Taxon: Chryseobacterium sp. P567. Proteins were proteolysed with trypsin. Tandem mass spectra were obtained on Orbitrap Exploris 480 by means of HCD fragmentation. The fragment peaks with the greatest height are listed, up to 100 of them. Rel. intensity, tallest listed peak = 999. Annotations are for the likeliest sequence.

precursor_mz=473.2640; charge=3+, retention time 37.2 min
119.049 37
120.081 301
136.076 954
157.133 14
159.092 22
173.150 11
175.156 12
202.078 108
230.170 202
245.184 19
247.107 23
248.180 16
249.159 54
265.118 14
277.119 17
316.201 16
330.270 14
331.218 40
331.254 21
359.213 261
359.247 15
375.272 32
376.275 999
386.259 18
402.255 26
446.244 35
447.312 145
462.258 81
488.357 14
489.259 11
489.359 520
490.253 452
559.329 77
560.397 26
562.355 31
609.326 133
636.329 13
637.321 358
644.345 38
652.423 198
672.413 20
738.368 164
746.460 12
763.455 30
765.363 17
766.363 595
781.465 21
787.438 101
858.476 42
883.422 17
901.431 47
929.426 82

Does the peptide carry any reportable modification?
Yes. Modification(s): a TMT 6/10/11-plex tag on the N-terminus and a TMT 6/10/11-plex tag on K7.

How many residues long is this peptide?
7 amino acid residues.

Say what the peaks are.
y1 376.275; y2 489.359; y2++ 245.184; y3 652.423; y4 781.465; b1 359.213; b2 490.253; b3 637.321; b4 766.363; b5 929.426; y1-NH3 359.247; y4-H2O 763.455; a1 331.218; a2 462.258; a3 609.326; a4 738.368; a5 901.431; internal-FE 277.119; imm. F 120.081; imm. Y 136.076; tag ion 230.170

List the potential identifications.
[TMT6plex]-EMFEYLK[TMT6plex] - 99%

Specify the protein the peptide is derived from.
prolyl oligopeptidase (EU348_13480, A0A411DP54, Chryseobacterium indologenes), residues 606 to 612; number of other genes with the same peptide: 3.